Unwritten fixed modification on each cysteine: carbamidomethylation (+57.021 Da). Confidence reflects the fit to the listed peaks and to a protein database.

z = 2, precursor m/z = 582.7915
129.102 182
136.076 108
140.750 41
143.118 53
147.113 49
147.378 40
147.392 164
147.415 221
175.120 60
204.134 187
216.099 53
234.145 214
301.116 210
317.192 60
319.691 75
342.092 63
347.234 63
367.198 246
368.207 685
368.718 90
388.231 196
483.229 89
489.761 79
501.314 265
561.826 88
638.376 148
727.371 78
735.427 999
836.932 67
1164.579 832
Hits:
1) ADNEPHLAAAR (secure, 99%)
PTMs: none | Formula: C48H77N17O17 | Backbone bonds with an ion: 8 of 10 | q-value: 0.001 | Source protein: FAS-associated factor 2-B isoform X1 (LOC113492609, A0A7E5VCD6) | Organism: Trichoplusia ni | Precursor neutral mass: 1163.568 Da
Peak assignments:
y1	175.12
b3	301.12
y3	317.19
y6^2	319.69
y4	388.23
y9^2	489.76
y5	501.31
y6	638.38
y7	735.43
p	1164.58

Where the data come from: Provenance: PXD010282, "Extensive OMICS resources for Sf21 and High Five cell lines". Species in the dataset: Spodoptera frugiperda and Trichoplusia ni. Recorded for this sample: strain: High Five; material: cells; extract: tryptic peptides, high pH reversed-phase prefractionated; method: MaxQuant Andromeda peak list, HCD FTMS. Digestion: trypsin. Processing: isotope clusters collapsed and converted to charge 1; other peaks left as measured.